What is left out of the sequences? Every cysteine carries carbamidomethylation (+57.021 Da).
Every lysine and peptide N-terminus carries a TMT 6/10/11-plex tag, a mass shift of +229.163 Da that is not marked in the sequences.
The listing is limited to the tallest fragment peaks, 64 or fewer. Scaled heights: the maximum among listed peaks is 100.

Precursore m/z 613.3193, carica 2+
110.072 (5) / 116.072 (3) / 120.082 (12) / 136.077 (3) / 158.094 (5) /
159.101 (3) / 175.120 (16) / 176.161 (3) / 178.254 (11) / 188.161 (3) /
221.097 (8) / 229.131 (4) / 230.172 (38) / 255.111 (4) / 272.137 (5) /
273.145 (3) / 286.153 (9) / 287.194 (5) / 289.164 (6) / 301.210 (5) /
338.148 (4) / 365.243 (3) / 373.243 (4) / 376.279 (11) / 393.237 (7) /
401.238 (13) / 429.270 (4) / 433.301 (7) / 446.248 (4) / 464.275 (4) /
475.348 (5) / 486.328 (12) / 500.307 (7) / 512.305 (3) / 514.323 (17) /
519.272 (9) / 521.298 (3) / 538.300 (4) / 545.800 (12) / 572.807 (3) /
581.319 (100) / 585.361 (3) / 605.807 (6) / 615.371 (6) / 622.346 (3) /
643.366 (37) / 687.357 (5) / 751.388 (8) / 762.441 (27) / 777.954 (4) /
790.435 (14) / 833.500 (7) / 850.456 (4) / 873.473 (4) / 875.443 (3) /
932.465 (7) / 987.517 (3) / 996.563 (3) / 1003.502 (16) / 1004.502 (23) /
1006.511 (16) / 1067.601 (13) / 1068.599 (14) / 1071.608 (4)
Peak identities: 175.120 -> y1, 289.164 -> y2, 287.194 -> b1, 401.238 -> b2, 514.323 -> b3, 643.366 -> b4, 790.435 -> b5, 158.094 -> y1-17, 272.137 -> y2-17, 519.272 -> y4-64, 875.443 -> y7-64, 873.473 -> b6-64, 987.517 -> b7-64, 373.243 -> a2, 486.328 -> a3, 615.371 -> a4, 762.441 -> a5, 581.319 -> precursor-64^2, 120.082 -> immonium F, 230.172 -> whole tag
Candidate: GNIEFM[Oxidation]NR, probability 0.99
Molecular formula: C49[13C]4H85N14[15N]O16S; Intensity explained: 54%; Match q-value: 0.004; Protein: Stage 0 sporulation protein A homolog (Dhaf_3481, B8FQ38); Residues: 233-240

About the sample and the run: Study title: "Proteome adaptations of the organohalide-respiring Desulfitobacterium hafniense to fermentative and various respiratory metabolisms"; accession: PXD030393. Origin (species): Desulfitobacterium hafniense DCB-2. Conditions of this sample: strain: DCB-2; material: cells; extract: OFF-Gel peptide fraction; fraction: 04. Cleavage enzyme: trypsin. Precursors were fragmented using HCD; instrument: Orbitrap Fusion Lumos.